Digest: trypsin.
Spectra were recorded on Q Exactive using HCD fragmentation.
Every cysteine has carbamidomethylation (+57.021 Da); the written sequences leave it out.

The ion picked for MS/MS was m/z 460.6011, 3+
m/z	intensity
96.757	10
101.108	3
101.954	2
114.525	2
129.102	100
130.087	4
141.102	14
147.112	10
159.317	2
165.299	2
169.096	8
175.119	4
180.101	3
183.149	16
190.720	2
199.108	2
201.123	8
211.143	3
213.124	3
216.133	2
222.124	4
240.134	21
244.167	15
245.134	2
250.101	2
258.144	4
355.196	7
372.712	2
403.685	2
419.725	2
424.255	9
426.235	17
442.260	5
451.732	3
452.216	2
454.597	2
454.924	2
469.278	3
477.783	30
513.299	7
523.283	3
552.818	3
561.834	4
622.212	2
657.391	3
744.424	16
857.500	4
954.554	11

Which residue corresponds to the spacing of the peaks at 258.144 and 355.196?
Here the gap is 97.052, a match for proline (P) with its residue mass of 97.053.

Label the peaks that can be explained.
147.112 (y1 +K), 244.167 (y2 +P), 442.260 (y4 +PT), 657.391 (y6 +SK), 744.424 (y7 +S), 372.712 (y7^2), 857.500 (y8 +I), 954.554 (y9 +P), 477.783 (y9^2), 513.299 (y10^2 +A), 561.834 (y11^2 +P), 258.144 (b2 +KE), 355.196 (b3 +P), 426.235 (b4 +A), 523.283 (b5 +P), 129.102 (y1-H2O), 130.087 (y1-NH3), 424.255 (y4-H2O), 213.124 (y4-NH3^2), 469.278 (y9-NH3^2), 552.818 (y11-H2O^2), 240.134 (b2-H2O), 169.096 (b3-H2O^2), 101.108 (a1), 454.597 (prec-H2O^3), 454.924 (prec-NH3^3), 183.149 (internal PI-CO), 199.108 (internal PT), 201.123 (internal IS), 211.143 (internal PI), 216.133 (internal SK)

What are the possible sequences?
- KEPAPISSKPTPK	firm, 99%

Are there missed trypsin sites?
1 left uncut: after K1.

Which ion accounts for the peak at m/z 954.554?
That peak, m/z 954.554, is y9: the last 9 residues (PISSKPTPK), charge 1+.

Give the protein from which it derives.
Dihydrolipoamide acetyltransferase component of pyruvate dehydrogenase complex (TRIADDRAFT_28052, B3S109, Trichoplax adhaerens), residues 161 to 173.